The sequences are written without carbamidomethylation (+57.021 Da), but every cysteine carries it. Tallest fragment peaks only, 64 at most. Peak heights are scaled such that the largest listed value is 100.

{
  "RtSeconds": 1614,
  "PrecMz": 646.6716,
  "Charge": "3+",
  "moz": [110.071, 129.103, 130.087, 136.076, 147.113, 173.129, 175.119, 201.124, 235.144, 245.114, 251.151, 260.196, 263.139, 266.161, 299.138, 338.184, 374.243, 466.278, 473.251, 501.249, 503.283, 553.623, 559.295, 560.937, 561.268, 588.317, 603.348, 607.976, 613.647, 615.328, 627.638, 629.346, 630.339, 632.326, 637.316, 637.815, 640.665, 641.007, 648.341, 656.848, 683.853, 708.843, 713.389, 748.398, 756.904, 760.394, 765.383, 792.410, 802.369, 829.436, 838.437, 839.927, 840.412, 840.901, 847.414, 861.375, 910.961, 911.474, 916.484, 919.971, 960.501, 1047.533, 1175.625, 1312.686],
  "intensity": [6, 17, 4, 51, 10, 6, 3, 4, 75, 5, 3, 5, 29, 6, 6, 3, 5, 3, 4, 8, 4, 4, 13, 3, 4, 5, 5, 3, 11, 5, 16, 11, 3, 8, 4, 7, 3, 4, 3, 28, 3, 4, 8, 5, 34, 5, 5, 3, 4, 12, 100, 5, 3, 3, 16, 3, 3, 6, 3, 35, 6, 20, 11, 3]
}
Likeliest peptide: VYYSLHKSLSQEENLK [0.99]
Molecular formula: C87H136N22O28 | Theoretical neutral mass: 1936.9894 Da | Precursor mass error: +1.8 ppm | Observed mass: 1936.993 Da | Order not shown by the fragments: S10-Q11
Matched peaks:
147.113: y1+
260.196: y2+
374.243: y3+
503.283: y4+
632.326: y5+
847.414: y7+
960.501: y8+
1047.533: y9+
1175.625: y10+
588.317: y10++
1312.686: y11+
656.848: y11++
713.389: y12++
756.904: y13++
838.437: y14++
559.295: y14+++
919.971: y15++
613.647: y15+++
263.139: b2+
129.103: y1-H2O+
130.087: y1-NH3+
748.398: y13-NH3++
829.436: y14-H2O++
910.961: y15-H2O++
235.144: a2+
640.665: p-H2O+++
173.129: internal-SL-CO
201.124: internal-SL
251.151: internal-LH
266.161: internal-HK
338.184: internal-SLH
466.278: internal-SLHK
501.249: internal-YSLH
110.071: H immonium
136.076: Y immonium

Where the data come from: Sample conditions: run type: standard. Fragmentation: HCD. No biological sample was used; the peptides were synthesised.